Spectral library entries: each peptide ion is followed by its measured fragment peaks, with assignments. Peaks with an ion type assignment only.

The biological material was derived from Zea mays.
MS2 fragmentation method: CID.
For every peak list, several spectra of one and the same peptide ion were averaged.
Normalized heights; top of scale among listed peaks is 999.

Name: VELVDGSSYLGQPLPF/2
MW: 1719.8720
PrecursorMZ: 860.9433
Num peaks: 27
229.113 54 b2
263.134 999 y2
342.197 144 b3
376.218 57 y3
413.269 45 a4
441.264 111 b4
473.268 383 y4
556.288 99 b5
601.326 63 y5
613.311 51 b6
658.345 108 y6
682.331 51 b7-H2O
700.341 131 b7
769.363 108 b8-H2O
771.427 129 y7
787.371 110 b8
922.437 55 a9
932.423 176 b9-H2O
934.491 59 y8
950.433 176 b9
1035.523 37 a10
1045.507 71 b10-H2O
1063.515 256 b10
1120.536 86 b11
1230.588 73 b12-H2O
1248.594 350 b12
1458.733 123 b14
Estimated probability: 99%

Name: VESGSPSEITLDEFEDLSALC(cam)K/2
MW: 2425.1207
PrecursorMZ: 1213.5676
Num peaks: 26
307.140 269 y2
420.222 290 y3
442.189 201 b5-H2O
460.195 569 b5
578.288 447 y5
644.275 124 b7
691.371 285 y6
745.334 114 a8
755.311 281 b8-H2O
773.320 343 b8
806.399 226 y7
858.403 159 a9
868.387 87 b9-H2O
886.404 999 b9
935.433 290 y8
969.437 190 b10-H2O
983.953 720 y17²⁺
987.440 374 b10
988.457 296 b10 isotope
1082.517 136 y9
1099.485 275 y20²⁺
1099.997 509 y20²⁺ isotope
1204.554 373 p-H2O²⁺
1211.553 132 y10
1326.579 244 y11
1540.697 129 y13
Estimated probability: 99%

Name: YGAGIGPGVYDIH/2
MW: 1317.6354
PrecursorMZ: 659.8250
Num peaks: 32
221.087 69 b2
269.155 67 y2
292.123 65 b3
321.150 50 a4
349.144 219 b4
378.165 36 int VYD
384.181 77 y3
400.693 47 y7²⁺
417.207 108 int PGVY
429.202 66 y8²⁺
434.233 404 a5
462.228 95 b5
491.251 126 a6
501.238 64 b6-H2O
519.245 47 b6
532.232 121 int PGVYD
540.766 35 y11-H2O²⁺
547.242 218 y4
645.313 94 int PGVYDI
650.809 101 p-H2O²⁺
703.333 191 y6
744.393 33 a9
754.380 38 b9-H2O
772.388 42 b9
800.381 484 y7
839.392 93 y8-H2O
857.402 999 y8
970.485 120 y9
1027.505 165 y10
1050.476 43 b11
1098.545 49 y11
1155.565 51 y12
Estimated probability: 99%

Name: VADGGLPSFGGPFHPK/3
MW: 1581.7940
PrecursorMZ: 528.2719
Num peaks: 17
120.084 83 imm F
143.118 187 a2
171.116 165 b2
230.079 181 int DGG
244.167 89 y2
315.169 73 a4
343.164 61 b4
535.780 330 y10²⁺
625.348 57 y5
679.343 47 b8-H2O
682.369 181 y6
706.864 198 y14²⁺
739.389 479 y7
742.369 57 y15²⁺
886.466 204 y8
973.493 133 y9
1070.549 999 y10
Estimated probability: 99%

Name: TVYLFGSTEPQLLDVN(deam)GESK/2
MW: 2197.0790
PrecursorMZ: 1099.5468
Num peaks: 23
364.180 620 b3
477.263 664 b4
535.229 925 y5
596.336 207 a5
606.320 328 b5-H2O
624.328 625 b5
634.296 446 y6
663.339 215 b6-H2O
681.352 351 b6
749.320 897 y7
768.382 340 b7
851.420 400 b8-H2O
861.405 283 y16²⁺
862.405 500 y8
869.428 229 b8
917.945 334 y17²⁺
975.489 388 y9
980.459 594 b9-H2O
998.471 502 b9
999.474 658 y18²⁺
1090.523 427 p-H2O²⁺
1200.595 999 y11
1574.744 188 y15
Estimated probability: 99%